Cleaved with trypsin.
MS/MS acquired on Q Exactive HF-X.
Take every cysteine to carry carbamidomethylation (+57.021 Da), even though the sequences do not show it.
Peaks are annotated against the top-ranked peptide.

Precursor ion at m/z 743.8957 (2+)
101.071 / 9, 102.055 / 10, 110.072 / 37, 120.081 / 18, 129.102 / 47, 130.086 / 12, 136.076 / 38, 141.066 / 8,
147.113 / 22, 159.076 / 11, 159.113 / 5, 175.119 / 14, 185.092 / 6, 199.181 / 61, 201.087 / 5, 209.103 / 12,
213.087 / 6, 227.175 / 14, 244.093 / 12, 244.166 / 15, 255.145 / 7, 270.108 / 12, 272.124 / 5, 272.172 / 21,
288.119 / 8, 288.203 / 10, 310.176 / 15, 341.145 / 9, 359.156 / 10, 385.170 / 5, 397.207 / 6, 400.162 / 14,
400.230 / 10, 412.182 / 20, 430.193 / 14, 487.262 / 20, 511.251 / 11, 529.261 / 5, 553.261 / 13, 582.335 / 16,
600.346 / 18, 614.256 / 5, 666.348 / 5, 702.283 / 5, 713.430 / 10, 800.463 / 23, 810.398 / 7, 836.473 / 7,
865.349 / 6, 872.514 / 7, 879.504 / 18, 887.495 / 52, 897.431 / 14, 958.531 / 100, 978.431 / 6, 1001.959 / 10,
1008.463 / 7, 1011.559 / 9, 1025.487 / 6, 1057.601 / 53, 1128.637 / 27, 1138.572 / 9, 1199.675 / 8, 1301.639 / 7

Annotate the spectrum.
y(1) +R at 175.119; y(2) +P at 272.172; y(3) +Q at 400.230; y(4) +S at 487.262; y(5) +L at 600.346; y(6) +L at 713.430; y(7) +S at 800.463; y(8) +S at 887.495; y(9) +A at 958.531; y(10) +V at 1057.601; y(11) +A at 1128.637; y(12) +A at 1199.675; b(2) +GT at 159.076; b(3) +E at 288.119; b(4) +A at 359.156; b(5) +A at 430.193; b(6) +V at 529.261; y(2)-NH3 at 255.145; y(5)-H2O at 582.335; b(2)-H2O at 141.066; b(3)-H2O at 270.108; b(4)-H2O at 341.145; b(5)-H2O at 412.182; b(6)-H2O at 511.251; internal EA at 201.087; internal EAA at 272.124; imm(Q) at 101.071; imm(E) at 102.055

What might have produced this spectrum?
GTEAAVASSLLSQPR (confidence 99%)
Likely interfering peptide: LIDQYGTHYLQSGSLGGEYK (3+, m/z 743.70): y(1) at 147.113; b(2) at 227.175; y(2) at 310.176; y(5) at 553.261; y(6) at 666.348; y(8) at 810.398; y(9) at 897.431; y(10) at 1025.487; y(11) at 1138.572; y(12) at 1301.639